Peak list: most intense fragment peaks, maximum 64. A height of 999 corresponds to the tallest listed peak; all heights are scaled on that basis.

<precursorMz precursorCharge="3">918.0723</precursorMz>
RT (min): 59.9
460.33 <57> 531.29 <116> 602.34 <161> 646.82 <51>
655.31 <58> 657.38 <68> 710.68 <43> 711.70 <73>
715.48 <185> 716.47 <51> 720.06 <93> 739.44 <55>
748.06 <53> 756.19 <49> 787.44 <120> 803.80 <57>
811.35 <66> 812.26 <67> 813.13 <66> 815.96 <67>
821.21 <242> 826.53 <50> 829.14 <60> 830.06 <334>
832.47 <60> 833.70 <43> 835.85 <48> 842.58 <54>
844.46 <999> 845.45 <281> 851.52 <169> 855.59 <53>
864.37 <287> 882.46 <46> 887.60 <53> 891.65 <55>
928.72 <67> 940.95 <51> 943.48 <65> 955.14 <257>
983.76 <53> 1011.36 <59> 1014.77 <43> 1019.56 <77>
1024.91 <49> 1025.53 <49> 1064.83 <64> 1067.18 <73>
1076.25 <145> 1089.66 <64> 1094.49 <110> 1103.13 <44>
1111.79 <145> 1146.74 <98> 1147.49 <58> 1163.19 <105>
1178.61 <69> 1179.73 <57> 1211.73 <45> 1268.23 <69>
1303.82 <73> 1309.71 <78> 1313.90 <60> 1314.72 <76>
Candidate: NANQFEGNDRYEGYC(triox)VELAAEIAK
Reliability: 90%
Alternatives: none close
PTMs: trioxidation on C15
Molecular formula: C116H174N32O44S
Calculated mass: 2751.2082 Da
Intensity explained: 60%
Bonds covered: 14 of 23
Neutral mass: 2751.195 Da
Fragment ions:
460.33 <57>(y4) 531.29 <116>(y5) 602.34 <161>(y6) 646.82 <51>(unknown)
655.31 <58>(unknown) 657.38 <68>(unknown) 710.68 <43>(unknown) 711.70 <73>(unknown)
715.48 <185>(y7) 716.47 <51>(y7 isotope) 720.06 <93>(b12++) 739.44 <55>(unknown)
748.06 <53>(unknown) 756.19 <49>(unknown) 787.44 <120>(unknown) 803.80 <57>(unknown)
811.35 <66>(unknown) 812.26 <67>(unknown) 813.13 <66>(unknown) 815.96 <67>(unknown)
821.21 <242>(b14-H2O++ or b14-NH3++) 826.53 <50>(y8-H2O) 829.14 <60>(unknown) 830.06 <334>(b14++)
832.47 <60>(unknown) 833.70 <43>(unknown) 835.85 <48>(unknown) 842.58 <54>(unknown)
844.46 <999>(y8) 845.45 <281>(y8 isotope) 851.52 <169>(unknown) 855.59 <53>(unknown)
864.37 <287>(unknown) 882.46 <46>(unknown) 887.60 <53>(unknown) 891.65 <55>(unknown)
928.72 <67>(unknown) 940.95 <51>(unknown) 943.48 <65>(y9) 955.14 <257>(b16++)
983.76 <53>(unknown) 1011.36 <59>(unknown) 1014.77 <43>(unknown) 1019.56 <77>(b17++)
1024.91 <49>(unknown) 1025.53 <49>(unknown) 1064.83 <64>(unknown) 1067.18 <73>(unknown)
1076.25 <145>(b18++) 1089.66 <64>(y19++) 1094.49 <110>(y10) 1103.13 <44>(unknown)
1111.79 <145>(b19++) 1146.74 <98>(b10 or b20++) 1147.49 <58>(unknown) 1163.19 <105>(y20++)
1178.61 <69>(unknown) 1179.73 <57>(unknown) 1211.73 <45>(b21++) 1268.23 <69>(b22++)
1303.82 <73>(b23++) 1309.71 <78>(b11) 1313.90 <60>(unknown) 1314.72 <76>(y12)

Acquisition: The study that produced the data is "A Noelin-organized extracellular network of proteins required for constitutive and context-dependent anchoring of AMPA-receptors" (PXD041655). The study's record names Mus musculus and Rattus norvegicus. Experimental condition: method: Orbitrap Elite, nanoLC-MS/MS, CID top-10, positive; genotype: Noelin-1/2/3 triple knockout; treatment: affinity purification with anti-GluA1-4 antibody mix. Digestion enzyme: trypsin. Spectra were acquired by CID fragmentation. Expect fragment mass errors of up to 0.5 m/z.